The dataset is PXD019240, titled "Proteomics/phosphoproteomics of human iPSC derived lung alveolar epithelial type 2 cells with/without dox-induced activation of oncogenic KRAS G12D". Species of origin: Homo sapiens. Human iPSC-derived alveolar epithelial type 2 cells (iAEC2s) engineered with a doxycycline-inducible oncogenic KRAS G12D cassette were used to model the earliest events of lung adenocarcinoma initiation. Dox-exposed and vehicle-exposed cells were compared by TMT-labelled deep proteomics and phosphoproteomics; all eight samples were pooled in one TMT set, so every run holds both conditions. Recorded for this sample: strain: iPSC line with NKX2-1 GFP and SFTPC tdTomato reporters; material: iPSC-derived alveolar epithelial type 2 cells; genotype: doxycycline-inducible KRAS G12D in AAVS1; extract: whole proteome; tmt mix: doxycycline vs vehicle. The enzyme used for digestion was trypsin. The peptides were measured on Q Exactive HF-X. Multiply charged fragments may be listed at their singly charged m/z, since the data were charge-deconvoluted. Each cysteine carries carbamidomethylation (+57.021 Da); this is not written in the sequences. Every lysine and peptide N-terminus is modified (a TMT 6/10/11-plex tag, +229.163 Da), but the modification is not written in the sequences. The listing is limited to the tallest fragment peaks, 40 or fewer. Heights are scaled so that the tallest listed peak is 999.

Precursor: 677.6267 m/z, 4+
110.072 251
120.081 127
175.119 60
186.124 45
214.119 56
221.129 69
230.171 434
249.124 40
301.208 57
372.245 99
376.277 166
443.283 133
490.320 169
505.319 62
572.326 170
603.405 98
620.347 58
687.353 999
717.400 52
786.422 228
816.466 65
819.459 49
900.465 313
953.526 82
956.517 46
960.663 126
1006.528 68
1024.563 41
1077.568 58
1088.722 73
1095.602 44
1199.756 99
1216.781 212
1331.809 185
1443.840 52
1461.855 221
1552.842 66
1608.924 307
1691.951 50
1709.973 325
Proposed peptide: AAAEDVNVTFEDQQKINK
Match probability: 0.99
PTMs: only the fixed ones
Calculated monoisotopic mass: 2706.4797 Da
Precursor error: -0.7 ppm
Explained intensity: 67%
Backbone bonds with an ion: 14 of 17
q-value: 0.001
Protein match: Prefoldin subunit 4 (PFDN4, Q9NQP4)
Location: 8-25
Species: Homo sapiens
Precursor neutral mass: 2706.478 Da
Ion assignments: immonium F 120.081, int. VN-CO 186.124, int. VN 214.119, int. TF-CO 221.129, intact tag 230.171, int. TF 249.124, b1 301.208, b2 372.245, y1 376.277, b3 443.283, y2 490.320, b4 572.326, y3 603.405, b5 687.353, b6 786.422, b7 900.465, y4 960.663, y5 1088.722, y6-NH3 1199.756, y6 1216.781, y7 1331.809, y10-NH3 1691.951